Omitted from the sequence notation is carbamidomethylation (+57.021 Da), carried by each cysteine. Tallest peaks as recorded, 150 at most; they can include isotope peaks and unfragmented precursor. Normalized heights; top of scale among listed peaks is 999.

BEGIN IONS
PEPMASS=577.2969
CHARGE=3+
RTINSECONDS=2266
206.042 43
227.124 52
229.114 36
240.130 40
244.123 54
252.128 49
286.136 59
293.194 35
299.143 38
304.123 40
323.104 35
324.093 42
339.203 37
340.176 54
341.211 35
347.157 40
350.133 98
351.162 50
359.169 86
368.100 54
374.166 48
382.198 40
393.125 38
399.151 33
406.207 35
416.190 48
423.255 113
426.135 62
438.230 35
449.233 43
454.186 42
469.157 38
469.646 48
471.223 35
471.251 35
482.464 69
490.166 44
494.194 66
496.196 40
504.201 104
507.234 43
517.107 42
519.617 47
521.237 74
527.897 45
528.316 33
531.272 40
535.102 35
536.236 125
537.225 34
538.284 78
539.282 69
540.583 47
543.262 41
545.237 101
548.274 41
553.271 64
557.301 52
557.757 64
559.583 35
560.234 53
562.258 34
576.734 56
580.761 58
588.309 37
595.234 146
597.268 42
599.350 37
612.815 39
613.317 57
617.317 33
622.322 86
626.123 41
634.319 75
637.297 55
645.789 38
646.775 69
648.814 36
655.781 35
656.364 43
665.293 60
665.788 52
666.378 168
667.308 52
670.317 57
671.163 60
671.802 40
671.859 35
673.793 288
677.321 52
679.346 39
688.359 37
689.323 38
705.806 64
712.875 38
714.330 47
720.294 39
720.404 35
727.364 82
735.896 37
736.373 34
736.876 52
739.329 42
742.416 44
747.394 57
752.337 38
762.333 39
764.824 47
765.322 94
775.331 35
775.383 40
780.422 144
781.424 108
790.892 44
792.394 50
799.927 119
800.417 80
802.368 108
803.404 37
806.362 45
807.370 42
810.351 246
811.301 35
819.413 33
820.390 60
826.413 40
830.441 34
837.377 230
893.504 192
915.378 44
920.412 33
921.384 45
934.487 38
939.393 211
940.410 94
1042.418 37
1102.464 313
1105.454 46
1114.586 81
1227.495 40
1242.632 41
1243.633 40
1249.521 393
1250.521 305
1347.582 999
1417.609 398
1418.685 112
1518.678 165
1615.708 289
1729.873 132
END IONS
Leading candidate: MKEVEGYINKDYIK (0.99)
PTMs: none
Monoisotopic mass: 1728.8757 Da
Intensity explained: 15%
Bond coverage: 9 of 13
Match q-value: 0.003
Protein match: Serpin family A member 4 (LOC116046957, A0A8C9YKM6)
Residues: 274-287
Neutral mass: 1728.869 Da
Residues whose order the peaks leave open: K2-V4, G6-Y7, Y12-I13
Fragment annotation: b(7) 837.377, y(7) 893.504, y(5) 666.378, y(6) 780.422, parent 1729.873, y(13)^2+ 799.927, y(3) 423.255, y(6) isotope 781.424, y(12)-NH3^2+ 727.364, y(4) 538.284, y(10)-H2O^2+ isotope 613.317, y(9)^2+ 557.301, b(13)^2+ 792.394, y(10) 1242.632, y(6)-NH3^2+ 382.198, y(10) isotope 1243.633, y(10)-H2O^2+ 612.815, b(4)-NH3 471.223

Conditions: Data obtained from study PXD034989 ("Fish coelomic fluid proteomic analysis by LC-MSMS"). Whole fluids stacked on NuPAGE gel and in-gel trypsin digested; HPLC fractions digested in solution. nanoLC on Aurora C18 column with 120 min (fluids) or 40 min (fractions) gradient, timsTOF Pro PASEF DDA. Proteolytic enzyme: trypsin. Recorded on timsTOF Pro.